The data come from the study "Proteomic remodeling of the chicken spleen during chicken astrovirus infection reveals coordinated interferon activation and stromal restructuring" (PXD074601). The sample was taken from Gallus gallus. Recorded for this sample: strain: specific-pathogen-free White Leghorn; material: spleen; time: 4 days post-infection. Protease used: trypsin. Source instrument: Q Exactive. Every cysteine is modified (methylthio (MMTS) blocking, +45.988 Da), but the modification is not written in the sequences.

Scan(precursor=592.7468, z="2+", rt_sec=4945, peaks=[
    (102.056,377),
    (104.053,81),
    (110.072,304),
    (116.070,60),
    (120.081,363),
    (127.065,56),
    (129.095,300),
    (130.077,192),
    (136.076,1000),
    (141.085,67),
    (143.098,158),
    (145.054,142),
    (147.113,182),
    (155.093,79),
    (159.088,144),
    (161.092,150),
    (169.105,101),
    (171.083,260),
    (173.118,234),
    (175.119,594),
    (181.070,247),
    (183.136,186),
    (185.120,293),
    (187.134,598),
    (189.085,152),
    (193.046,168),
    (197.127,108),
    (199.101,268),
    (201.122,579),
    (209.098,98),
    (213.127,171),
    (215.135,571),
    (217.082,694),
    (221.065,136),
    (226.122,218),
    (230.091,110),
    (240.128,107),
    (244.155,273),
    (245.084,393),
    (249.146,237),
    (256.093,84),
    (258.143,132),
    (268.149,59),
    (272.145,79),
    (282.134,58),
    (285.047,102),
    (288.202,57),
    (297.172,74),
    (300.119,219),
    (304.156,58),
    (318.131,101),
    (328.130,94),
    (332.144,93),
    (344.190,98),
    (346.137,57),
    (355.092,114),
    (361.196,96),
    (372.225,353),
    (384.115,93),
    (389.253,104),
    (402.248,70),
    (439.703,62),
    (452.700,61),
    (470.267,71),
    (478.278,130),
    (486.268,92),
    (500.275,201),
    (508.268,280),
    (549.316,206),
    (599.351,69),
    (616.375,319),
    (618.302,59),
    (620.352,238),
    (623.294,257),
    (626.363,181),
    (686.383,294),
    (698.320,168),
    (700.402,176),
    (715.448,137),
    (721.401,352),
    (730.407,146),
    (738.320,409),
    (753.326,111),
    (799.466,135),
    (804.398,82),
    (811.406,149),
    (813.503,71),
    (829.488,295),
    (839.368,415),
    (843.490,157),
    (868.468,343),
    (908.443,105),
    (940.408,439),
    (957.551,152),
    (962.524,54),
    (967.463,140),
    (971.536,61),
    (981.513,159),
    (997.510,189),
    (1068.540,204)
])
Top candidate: DETTDDFWR
Conf.: 99%
Modified residues: none
Formula: C51H69N13O20
Mass error: +0.7 ppm
Intensity explained: 20%
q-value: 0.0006
Measured neutral mass: 1183.479 Da
Stretches of unproven order: D1-E2
Matched peaks: y1 = 175.119, y2 = 361.196, y3 = 508.268, y4 = 623.294, y5 = 738.320, y6 = 839.368, y7 = 940.408, a2 = 217.082, a3 = 318.131, imm E = 102.056, imm F = 120.081
Further peaks fit a co-eluting peptide: TSEFTAAFVGR/2 at m/z 593.30, with b2 = 189.085, y4 = 478.278, y5 = 549.316, y6 = 620.352, y7 = 721.401, y8 = 868.468, y9 = 997.510